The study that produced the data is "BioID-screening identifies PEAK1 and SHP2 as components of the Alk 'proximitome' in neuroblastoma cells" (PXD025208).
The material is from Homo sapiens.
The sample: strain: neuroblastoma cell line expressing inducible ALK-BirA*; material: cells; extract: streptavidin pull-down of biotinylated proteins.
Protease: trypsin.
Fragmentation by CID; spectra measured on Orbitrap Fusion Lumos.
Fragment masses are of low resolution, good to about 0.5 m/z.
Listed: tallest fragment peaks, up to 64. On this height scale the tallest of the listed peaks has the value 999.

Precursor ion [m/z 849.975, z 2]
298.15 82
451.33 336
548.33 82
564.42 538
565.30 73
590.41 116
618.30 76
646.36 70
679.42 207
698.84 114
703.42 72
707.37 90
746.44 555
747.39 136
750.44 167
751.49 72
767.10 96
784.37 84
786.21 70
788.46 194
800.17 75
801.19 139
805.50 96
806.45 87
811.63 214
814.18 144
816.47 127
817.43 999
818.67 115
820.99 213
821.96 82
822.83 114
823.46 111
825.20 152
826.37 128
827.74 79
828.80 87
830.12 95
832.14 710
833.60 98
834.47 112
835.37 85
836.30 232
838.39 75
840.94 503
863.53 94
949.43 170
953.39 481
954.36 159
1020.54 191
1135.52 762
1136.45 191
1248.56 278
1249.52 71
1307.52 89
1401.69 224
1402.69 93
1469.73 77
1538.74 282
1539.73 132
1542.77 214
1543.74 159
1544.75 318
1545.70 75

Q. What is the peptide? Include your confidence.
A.
  [TMTpro]-GSEEELADIK[TMTpro] [firm]

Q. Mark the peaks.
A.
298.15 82 none
451.33 336 y1
548.33 82 none
564.42 538 y2
565.30 73 y2 13C
590.41 116 none
618.30 76 none
646.36 70 none
679.42 207 y3
698.84 114 none
703.42 72 none
707.37 90 b4
746.44 555 none
747.39 136 none
750.44 167 y4
751.49 72 y4 13C
767.10 96 none
784.37 84 none
786.21 70 none
788.46 194 none
800.17 75 none
801.19 139 none
805.50 96 none
806.45 87 none
811.63 214 none
814.18 144 none
816.47 127 none
817.43 999 none
818.67 115 none
820.99 213 none
821.96 82 none
822.83 114 none
823.46 111 none
825.20 152 none
826.37 128 none
827.74 79 none
828.80 87 none
830.12 95 none
832.14 710 none
833.60 98 none
834.47 112 none
835.37 85 none
836.30 232 b5
838.39 75 none
840.94 503 prec-H2O 2+
863.53 94 y5
949.43 170 b6
953.39 481 none
954.36 159 none
1020.54 191 b7
1135.52 762 b8
1136.45 191 b8 13C
1248.56 278 b9
1249.52 71 b9 13C
1307.52 89 none
1401.69 224 none
1402.69 93 none
1469.73 77 none
1538.74 282 none
1539.73 132 none
1542.77 214 none
1543.74 159 none
1544.75 318 none
1545.70 75 none

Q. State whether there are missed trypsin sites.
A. No missed cleavages.

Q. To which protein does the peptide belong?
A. DnaJ homolog subfamily C member 9 (DNAJC9, Q8WXX5), residues 122 to 131.